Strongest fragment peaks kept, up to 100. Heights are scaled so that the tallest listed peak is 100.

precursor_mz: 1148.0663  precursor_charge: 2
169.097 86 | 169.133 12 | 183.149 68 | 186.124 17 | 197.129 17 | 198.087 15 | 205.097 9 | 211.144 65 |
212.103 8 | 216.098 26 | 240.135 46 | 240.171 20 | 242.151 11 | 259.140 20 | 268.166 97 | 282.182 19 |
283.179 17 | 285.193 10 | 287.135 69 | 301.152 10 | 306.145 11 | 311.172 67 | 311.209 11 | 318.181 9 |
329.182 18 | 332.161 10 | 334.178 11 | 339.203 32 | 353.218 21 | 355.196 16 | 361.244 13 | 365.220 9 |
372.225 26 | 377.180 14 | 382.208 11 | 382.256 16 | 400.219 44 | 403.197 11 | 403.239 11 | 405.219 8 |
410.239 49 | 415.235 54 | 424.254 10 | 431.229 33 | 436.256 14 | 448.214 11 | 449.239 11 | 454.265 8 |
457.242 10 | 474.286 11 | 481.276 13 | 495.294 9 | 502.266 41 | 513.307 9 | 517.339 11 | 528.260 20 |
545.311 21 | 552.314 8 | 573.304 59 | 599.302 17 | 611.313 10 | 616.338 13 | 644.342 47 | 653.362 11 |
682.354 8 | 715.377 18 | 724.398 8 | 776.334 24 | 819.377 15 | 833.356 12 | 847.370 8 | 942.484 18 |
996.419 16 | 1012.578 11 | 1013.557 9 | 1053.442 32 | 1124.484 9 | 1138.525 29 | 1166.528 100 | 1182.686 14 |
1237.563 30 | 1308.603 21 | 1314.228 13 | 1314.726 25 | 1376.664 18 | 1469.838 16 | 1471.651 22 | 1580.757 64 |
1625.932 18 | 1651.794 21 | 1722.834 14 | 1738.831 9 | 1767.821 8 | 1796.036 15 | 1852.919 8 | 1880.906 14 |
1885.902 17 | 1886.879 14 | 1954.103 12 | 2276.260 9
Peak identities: [(205.097, "y1"), (318.181, "y2"), (415.235, "y3"), (942.484, "y8"), (1580.757, "y14"), (1651.794, "y15"), (1722.834, "y16"), (1885.902, "y17"), (240.135, "b3"), (311.172, "b4"), (410.239, "b5"), (573.304, "b6"), (644.342, "b7"), (715.377, "b8"), (1767.821, "b18"), (1880.906, "b19"), (283.179, "a4"), (545.311, "a6"), (268.166, "internal-PAV"), (306.145, "internal-YAA"), (334.178, "internal-AVY"), (339.203, "internal-APAV"), (403.197, "internal-YAAP"), (431.229, "internal-PAVY"), (502.266, "internal-PAVYA")]
Call: AAPAVYAAPSYGYAHGYGIPIW (almost certain)
Mods: none
Error: +0.9 ppm
Bonds covered: 11 of 21
Species: Hermetia illucens
Precursor neutral mass: 2294.118 Da

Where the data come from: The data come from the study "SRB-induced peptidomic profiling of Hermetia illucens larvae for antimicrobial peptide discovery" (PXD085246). Sample species: Hermetia illucens. Experimental condition: material: whole larvae; time: fifth-instar larvae, 24 h after challenge; treatment: untreated control; extract: 8 M urea lysate, ultrafiltration filtrate (peptides). Protease digestion: not performed. The spectra come from Q Exactive HF-X, and fragmentation was by HCD.